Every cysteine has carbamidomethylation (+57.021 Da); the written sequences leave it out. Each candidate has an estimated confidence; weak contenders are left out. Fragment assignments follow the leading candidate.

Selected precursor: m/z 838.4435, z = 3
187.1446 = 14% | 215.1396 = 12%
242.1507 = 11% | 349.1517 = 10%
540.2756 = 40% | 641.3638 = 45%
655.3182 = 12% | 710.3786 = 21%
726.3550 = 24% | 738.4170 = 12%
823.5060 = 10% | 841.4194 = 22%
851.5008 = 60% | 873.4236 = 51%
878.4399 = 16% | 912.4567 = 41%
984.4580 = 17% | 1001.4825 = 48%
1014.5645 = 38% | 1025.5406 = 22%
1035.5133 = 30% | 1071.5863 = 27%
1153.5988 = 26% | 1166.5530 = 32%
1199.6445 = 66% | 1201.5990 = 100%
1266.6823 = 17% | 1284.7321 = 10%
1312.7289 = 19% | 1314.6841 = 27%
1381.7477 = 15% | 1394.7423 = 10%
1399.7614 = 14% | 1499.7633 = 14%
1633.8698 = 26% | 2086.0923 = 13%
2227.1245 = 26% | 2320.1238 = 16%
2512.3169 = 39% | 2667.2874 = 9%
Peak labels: 242.1507 internal QI, 349.1517 internal YGQ, 641.3638 b5, 655.3182 y5, 726.3550 y6, 738.4170 b6, 823.5060 a7, 851.5008 b7, 873.4236 y7, 984.4580 y8-NH3, 1001.4825 y8, 1014.5645 b8, 1071.5863 b9, 1199.6445 b10, 1201.5990 y10, 1284.7321 a11, 1312.7289 b11, 1314.6841 y11, 1381.7477 b12-H2O, 1399.7614 b12, 1499.7633 y13
Sequence: ERELLPIYGQISLQFADLHDR
Est. probability: 0.99
Mods: none
Calculated monoisotopic mass: 2512.3074 Da
Precursor error: +0.5 ppm
Share of listed intensity explained: 59%
Cleavages seen: 12 of 20
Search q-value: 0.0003
Neutral mass: 2512.309 Da
Residues whose order the peaks leave open: E1-L5, D17-R21

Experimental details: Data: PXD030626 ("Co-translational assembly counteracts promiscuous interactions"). Organism(s): Saccharomyces cerevisiae. Sample conditions: material: affinity pull-down eluate. Peptides were generated by digestion with trypsin. The experiment used Orbitrap Fusion Lumos as its mass spectrometer. Note that fragments of known charge are reported as if singly charged.